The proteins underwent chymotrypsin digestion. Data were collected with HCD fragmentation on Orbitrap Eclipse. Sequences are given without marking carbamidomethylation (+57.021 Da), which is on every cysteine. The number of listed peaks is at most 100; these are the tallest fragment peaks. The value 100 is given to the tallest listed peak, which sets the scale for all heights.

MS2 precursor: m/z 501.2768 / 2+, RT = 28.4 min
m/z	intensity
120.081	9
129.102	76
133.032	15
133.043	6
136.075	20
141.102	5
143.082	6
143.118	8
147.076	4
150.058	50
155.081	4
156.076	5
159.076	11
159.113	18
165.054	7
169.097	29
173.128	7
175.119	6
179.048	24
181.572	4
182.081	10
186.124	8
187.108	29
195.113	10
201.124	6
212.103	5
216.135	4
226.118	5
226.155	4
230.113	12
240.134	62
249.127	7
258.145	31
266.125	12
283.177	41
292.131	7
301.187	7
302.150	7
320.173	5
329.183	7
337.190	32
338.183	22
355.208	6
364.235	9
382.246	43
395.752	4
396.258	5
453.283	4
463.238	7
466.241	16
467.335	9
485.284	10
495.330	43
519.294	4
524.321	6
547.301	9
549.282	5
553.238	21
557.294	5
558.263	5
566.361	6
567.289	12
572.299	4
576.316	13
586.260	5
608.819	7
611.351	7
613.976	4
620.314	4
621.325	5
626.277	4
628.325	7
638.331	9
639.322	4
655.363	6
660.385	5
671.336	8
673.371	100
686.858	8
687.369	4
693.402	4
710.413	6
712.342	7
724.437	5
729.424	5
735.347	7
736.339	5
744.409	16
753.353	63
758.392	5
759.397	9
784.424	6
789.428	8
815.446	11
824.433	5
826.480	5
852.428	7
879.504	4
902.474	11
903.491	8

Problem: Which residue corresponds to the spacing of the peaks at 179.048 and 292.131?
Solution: The gap comes to 113.083. The residue that fits is leucine or isoleucine (L/I), residue mass 113.084.

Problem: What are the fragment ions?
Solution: y6+ = 673.371 | b3-H2O+ = 240.134 | PGKV internal = 382.246 | PGKVI internal = 495.330 | PGK internal = 283.177 | y6++ = 337.190 | b3+ = 258.145 | b2+ = 187.108 | b2-H2O+ = 169.097 | y1+ = 179.048 | a2+ = 159.113 | y7+ = 744.409 | y5+ = 576.316 | SAA internal = 230.113 | y9+ = 902.474 | y8+ = 815.446 | b7+ = 611.351 | b4+ = 329.183 | a4+ = 301.187 | y2+ = 292.131 | C(cam) immonium = 133.043 | b8+ = 710.413 | APG internal = 226.118 | SAA-H2O internal = 212.103 | y4+ = 519.294 | b8-NH3+ = 693.402

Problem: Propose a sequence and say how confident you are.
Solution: VSAAPGKVIC (confidence 0.99)

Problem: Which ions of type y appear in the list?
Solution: y1, y2, y4, y5, y6, y7, y8 and y9.

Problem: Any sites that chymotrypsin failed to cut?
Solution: No missed sites.